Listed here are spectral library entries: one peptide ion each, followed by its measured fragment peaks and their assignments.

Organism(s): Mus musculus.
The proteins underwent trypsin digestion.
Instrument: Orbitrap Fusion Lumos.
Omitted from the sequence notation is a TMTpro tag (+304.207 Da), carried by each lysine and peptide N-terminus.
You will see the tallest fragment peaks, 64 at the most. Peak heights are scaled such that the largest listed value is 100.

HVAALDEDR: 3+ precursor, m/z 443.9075
[
"110.071","14" Imm-H
"112.087","1" Imm-R-NH3
"115.086","2" internal AA-CO
"116.070","2"
"120.081","1"
"143.080","2" internal AA
"143.118","2" internal VA-CO
"157.133","3" internal AL-CO
"158.056","1"
"158.092","4" y1-NH3
"171.112","2" internal VA
"175.119","21" y1
"185.128","1" internal AL
"199.645","1"
"207.141","1"
"211.231","1"
"212.102","1"
"217.081","1" internal DE-CO
"229.118","2" internal LD
"230.170","2"
"233.180","1"
"242.149","1" internal VAA
"245.076","3" internal DE
"248.193","2"
"255.109","1"
"273.119","5" y2-NH3
"290.145","11" y2
"300.155","2" internal ALD
"304.230","1"
"305.214","14" tag ion
"322.240","2"
"323.224","4"
"360.103","2" internal DED
"384.150","2"
"388.288","2"
"398.282","1"
"401.177","2" y3-H2O
"414.278","58" a1
"419.188","17" y3
"419.257","5"
"441.270","3"
"442.273","100" b1
"451.319","6"
"499.178","1"
"504.345","1"
"513.346","4" a2
"517.188","3" y4-NH3
"532.341","4"
"534.214","12" y4
"541.341","14" b2
"588.378","3"
"612.378","12" b3
"630.273","1" y5-NH3
"647.298","11" y5
"683.415","3" b4
"718.334","20" y6
"782.445","1"
"789.372","23" y7
"888.437","4" y8
]
Estimated probability: 99%